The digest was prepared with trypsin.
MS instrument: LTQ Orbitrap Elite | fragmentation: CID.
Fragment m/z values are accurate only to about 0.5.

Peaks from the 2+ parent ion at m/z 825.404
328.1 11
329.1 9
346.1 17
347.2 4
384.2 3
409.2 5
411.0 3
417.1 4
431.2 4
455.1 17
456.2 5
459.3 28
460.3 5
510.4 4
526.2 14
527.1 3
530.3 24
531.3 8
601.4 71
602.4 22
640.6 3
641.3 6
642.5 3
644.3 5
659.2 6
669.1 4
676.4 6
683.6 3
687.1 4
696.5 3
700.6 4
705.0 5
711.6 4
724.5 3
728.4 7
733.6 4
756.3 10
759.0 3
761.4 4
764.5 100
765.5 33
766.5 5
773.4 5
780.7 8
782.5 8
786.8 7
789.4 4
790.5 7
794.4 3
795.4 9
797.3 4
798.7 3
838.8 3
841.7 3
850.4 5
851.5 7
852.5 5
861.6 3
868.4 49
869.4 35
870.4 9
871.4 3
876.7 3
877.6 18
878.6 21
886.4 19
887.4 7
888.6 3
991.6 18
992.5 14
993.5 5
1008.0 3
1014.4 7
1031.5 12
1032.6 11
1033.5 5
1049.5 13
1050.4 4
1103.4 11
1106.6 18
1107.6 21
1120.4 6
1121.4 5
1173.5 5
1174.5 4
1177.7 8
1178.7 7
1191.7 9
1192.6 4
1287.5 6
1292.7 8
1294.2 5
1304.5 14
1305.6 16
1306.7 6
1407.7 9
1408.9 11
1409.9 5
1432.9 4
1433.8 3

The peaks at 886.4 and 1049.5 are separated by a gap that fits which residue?
The residue matching the gap of 163.1 is tyrosine (Y), residue mass 163.1.

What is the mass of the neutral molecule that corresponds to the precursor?
1648.793 Da, found by subtracting 1.00728 from the m/z and multiplying the difference by 2.

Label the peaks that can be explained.
346.1 → y(3)+
459.3 → y(4)+
530.3 → y(5)+
601.4 → y(6)+
764.5 → y(7)+
877.6 → y(8)+
991.6 → y(9)+
1106.6 → y(10)+
1177.7 → y(11)+
1292.7 → y(12)+
1407.7 → y(13)+
659.2 → b(6)+
773.4 → b(7)+
886.4 → b(8)+
1049.5 → b(9)+
1120.4 → b(10)+
1304.5 → b(12)+
455.1 → b(4)-H2O+
526.2 → b(5)-H2O+
641.3 → b(6)-H2O+
756.3 → b(7)-NH3+
868.4 → b(8)-H2O+
1031.5 → b(9)-H2O+
1103.4 → b(10)-NH3+
1173.5 → b(11)-H2O+
1287.5 → b(12)-NH3+
460.3 → y(4)+ M+1
527.1 → b(5)-H2O+ M+1
531.3 → y(5)+ M+1
602.4 → y(6)+ M+1
765.5 → y(7)+ M+1
869.4 → b(8)-H2O+ M+1
887.4 → b(8)+ M+1
992.5 → y(9)+ M+1
1050.4 → b(9)+ M+1
1121.4 → b(10)+ M+1
1178.7 → y(11)+ M+1

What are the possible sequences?
  EIDDADNLYAAIQAK - 0.99